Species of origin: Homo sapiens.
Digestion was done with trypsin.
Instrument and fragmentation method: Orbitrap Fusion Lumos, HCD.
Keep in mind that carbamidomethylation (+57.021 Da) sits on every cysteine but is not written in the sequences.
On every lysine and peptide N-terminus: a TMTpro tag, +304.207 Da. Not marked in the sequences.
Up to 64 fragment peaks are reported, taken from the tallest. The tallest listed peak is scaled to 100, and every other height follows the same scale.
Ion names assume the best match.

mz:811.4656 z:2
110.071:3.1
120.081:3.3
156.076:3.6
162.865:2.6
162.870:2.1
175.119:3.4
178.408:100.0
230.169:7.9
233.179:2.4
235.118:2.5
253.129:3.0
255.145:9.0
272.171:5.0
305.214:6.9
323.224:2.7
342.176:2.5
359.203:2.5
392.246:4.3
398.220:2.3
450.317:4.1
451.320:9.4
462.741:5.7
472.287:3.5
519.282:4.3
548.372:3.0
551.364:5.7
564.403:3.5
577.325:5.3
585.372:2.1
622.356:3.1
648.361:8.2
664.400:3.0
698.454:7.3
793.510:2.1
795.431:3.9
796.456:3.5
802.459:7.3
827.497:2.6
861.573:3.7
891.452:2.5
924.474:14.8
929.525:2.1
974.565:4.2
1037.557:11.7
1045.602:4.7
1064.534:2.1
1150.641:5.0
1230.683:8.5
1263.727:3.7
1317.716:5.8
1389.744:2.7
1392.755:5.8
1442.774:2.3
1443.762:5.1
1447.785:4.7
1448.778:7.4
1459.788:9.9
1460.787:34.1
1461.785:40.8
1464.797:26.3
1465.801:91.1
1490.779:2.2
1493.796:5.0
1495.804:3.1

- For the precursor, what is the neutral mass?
  1620.917 Da; that is (m/z − 1.00728) times 2.

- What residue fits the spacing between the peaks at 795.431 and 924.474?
  The gap comes to 129.043. The residue that fits is glutamate (E), residue mass 129.043.

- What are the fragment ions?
  immonium F 120.081; y1 175.119; y2-NH3 255.145; y2 272.171; tag ion 305.214; y3-NH3 342.176; y3 359.203; b1 392.246; y4 472.287; b3 577.325; y5 585.372; b4 648.361; y6 698.454; b5 795.431; precursor-H2O^2 802.459; y7 827.497; b6 924.474; y8 974.565; b7 1037.557; y9 1045.602; b8 1150.641; y11 1230.683; b9 1263.727

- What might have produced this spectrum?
  SGQAFELILSPR 0.99

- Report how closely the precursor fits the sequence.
  The error is +0.4 ppm, given a calculated m/z of 811.4653.

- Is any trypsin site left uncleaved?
  There are none.

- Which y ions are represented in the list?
  y1, y2, y3, y4, y5, y6, y7, y8, y9 and y11.

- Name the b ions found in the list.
  b1, b3, b4, b5, b6, b7, b8 and b9.